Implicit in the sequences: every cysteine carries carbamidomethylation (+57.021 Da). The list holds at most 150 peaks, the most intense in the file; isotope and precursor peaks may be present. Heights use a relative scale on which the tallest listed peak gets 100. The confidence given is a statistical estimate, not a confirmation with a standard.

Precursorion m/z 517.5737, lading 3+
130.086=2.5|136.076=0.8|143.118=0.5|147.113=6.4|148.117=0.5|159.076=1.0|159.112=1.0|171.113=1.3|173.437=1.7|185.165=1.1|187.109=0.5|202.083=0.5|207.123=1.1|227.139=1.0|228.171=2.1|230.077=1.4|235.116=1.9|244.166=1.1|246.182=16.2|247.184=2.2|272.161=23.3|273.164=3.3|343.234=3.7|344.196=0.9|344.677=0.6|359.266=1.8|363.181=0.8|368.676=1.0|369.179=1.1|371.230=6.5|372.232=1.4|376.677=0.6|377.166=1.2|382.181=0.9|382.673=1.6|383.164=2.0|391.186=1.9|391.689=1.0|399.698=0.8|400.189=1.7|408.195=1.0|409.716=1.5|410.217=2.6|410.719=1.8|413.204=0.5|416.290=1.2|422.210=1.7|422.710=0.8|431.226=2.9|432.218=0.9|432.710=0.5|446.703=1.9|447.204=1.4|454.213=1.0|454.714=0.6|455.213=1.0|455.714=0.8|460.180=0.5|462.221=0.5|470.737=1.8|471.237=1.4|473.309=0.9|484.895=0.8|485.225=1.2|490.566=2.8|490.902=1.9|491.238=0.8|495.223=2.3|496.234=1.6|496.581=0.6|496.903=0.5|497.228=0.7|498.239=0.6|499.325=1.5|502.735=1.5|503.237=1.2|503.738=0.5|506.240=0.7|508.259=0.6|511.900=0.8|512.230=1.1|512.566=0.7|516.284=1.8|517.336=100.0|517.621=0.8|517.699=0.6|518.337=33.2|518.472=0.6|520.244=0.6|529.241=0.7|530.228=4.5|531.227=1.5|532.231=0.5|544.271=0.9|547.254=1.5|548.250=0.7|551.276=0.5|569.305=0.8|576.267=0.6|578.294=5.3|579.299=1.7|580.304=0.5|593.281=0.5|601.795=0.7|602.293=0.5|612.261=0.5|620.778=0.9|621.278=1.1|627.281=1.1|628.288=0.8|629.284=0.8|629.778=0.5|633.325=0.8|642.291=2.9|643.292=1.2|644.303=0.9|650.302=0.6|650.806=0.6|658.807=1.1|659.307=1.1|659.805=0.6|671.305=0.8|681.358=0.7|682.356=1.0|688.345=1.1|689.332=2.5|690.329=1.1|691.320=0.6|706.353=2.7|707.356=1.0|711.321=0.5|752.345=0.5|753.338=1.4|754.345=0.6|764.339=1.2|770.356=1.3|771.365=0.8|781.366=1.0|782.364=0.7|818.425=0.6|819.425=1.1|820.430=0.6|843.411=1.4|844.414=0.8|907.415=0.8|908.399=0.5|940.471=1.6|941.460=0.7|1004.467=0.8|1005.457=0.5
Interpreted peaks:
y1 +K 147.113
y4 +GGM[Oxidation] 408.195
y5 +S 495.223
y6 +F 642.291
y7 +Q 770.356
y8 +H 907.415
y8²⁺ 454.213
y9 +P 1004.467
y9²⁺ 502.735
y10²⁺ +F 576.267
b1 +[Acetyl]-K 171.113
b3 +ND 400.189
b4 +F 547.254
b6 +PH 781.366
b6²⁺ 391.186
b7²⁺ +Q 455.213
y1-NH3 130.086
y4-CH4SO 344.196
y5-CH4SO 431.226
y6-CH4SO 578.294
y7-CH4SO 706.353
y7-H2O 752.345
y7-NH3 753.338
y7-H2O²⁺ 376.677
y7-NH3²⁺ 377.166
y8-CH4SO 843.411
y8-CH4SO²⁺ 422.210
y9-CH4SO 940.471
y9-CH4SO²⁺ 470.737
y10-CH4SO²⁺ 544.271
b3-NH3 383.164
b4-H2O 529.241
b4-NH3 530.228
b5-NH3 627.281
b6-NH3 764.339
b6-H2O²⁺ 382.181
b6-NH3²⁺ 382.673
b7-NH3²⁺ 446.703
b8-NH3²⁺ 520.244
b11-NH3²⁺ 620.778
a1 143.118
parent-NH3³⁺ 511.900
int SGG 202.083
int PHQ 363.181
y1 13C 148.117
b6²⁺ 13C 391.689
y8-CH4SO²⁺ 13C 422.710
b7-NH3²⁺ 13C 447.204
y8²⁺ 13C 454.714
b7²⁺ 13C 455.714
y9-CH4SO²⁺ 13C 471.237
y9²⁺ 13C 503.237
y9²⁺ 13C2 503.738
parent-NH3³⁺ 13C 512.230
parent-NH3³⁺ 13C2 512.566
b4-NH3 13C 531.227
b4-NH3 13C2 532.231
y6-CH4SO 13C 579.299
y6-CH4SO 13C2 580.304
b11-NH3²⁺ 13C 621.278
b5-NH3 13C 628.288
y6 13C 643.292
y7-CH4SO 13C 707.356
y7-NH3 13C 754.345
y7 13C 771.365
b6 13C 782.364
y8-CH4SO 13C 844.414
First choice: [Acetyl]-KNDFPHQFSGGM[Oxidation]K
Certainty: 90%
Molecular formula: C68H99N19O21S
Calculated mass: 1549.6984 Da
Precursor error: +0.6 ppm
Neutral mass: 1549.699 Da

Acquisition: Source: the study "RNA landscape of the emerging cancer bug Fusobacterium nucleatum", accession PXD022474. Derived from Fusobacterium nucleatum subsp. nucleatum ATCC 23726. Sample details: strain: ATCC 23726. The proteins were cleaved with trypsin. MS instrument: Orbitrap Fusion | fragmentation: HCD.